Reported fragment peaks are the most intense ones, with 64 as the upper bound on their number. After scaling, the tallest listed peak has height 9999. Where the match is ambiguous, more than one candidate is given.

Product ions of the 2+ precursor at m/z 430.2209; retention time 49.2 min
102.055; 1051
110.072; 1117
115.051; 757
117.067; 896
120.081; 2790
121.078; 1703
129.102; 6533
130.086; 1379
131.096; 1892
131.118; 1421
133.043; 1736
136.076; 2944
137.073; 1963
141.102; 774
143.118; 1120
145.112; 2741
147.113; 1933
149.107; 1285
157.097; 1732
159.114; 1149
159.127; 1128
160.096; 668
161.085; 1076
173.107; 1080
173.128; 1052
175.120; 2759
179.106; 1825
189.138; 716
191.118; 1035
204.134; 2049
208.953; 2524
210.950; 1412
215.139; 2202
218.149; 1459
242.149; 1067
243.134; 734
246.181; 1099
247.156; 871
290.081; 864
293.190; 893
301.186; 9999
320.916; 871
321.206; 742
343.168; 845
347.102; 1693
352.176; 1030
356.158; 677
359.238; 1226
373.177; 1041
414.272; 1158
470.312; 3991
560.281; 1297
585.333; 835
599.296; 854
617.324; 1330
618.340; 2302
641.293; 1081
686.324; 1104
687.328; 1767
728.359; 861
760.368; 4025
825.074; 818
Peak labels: imm. E 102.06; a2 129.10; y1-NH3 130.09; imm. C(cam) 133.04; y1 147.11; b2 157.10; y2 204.13; y3 301.19; y6-H2O²⁺ 343.17; internal-GC[+57.0215]E 347.10; y6²⁺ 352.18; y4 414.27; y6-NH3 686.32; y7 760.37
Sequence: VGC[+57.0215]EIPGK
Confidence: 0.99
Modifications: carbamidomethylation on C3; Matched intensity: 35%; Bond coverage: 6 of 7; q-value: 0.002; Source protein: 1,4-alpha-glucan branching enzyme (LOC112293521, A0A2K1J8F9); Location: 722-729; Taxon: Physcomitrium patens

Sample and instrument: The biological material was derived from Physcomitrium patens. 15N metabolic labelling of protonema, mill homogenisation, SDS extraction, FASP tryptic digestion; nanoLC C18 50 cm gradient on Q Exactive Plus, positive mode, top-12 HCD data-dependent acquisition. The proteins had been digested by trypsin. Ion dissociation was performed by HCD.